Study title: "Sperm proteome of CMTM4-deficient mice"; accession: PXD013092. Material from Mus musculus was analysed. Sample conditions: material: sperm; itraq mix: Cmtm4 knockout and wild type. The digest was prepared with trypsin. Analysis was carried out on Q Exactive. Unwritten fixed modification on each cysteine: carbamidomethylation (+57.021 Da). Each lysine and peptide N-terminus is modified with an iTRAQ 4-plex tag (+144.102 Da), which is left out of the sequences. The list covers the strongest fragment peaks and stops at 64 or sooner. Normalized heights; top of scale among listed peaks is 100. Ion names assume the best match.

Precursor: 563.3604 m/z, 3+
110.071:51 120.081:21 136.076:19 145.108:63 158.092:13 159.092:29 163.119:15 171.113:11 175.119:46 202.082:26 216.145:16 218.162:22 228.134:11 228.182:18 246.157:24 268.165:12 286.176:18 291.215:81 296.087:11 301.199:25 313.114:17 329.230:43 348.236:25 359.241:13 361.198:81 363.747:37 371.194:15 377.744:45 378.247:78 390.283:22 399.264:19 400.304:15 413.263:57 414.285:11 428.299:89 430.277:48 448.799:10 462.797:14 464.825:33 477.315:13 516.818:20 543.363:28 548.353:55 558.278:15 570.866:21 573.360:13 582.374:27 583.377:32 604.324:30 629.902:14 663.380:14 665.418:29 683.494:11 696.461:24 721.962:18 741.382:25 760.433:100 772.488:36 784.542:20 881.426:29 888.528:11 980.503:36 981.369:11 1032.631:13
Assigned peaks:
mz,ion
145.11,whole tag
218.16,a1
246.16,b1
291.22,y1
359.24,b2
378.25,y2
430.28,b3
464.83,b6++
477.32,y3
516.82,y7++
543.36,b4
548.35,y4
570.87,b8++
573.36,y8++
629.90,y9++
663.38,y5
665.42,y10++
721.96,y11++
760.43,y6
1032.63,y7
Candidate peptides:
* TLALIKPDAVSK (very high)
Modified residues: only the fixed ones
Intensity explained: 38%
Cleavages seen: 11 of 11
Protein's organism: Mus musculus
Measured neutral mass: 1687.059 Da
Residues the ladder does not order: none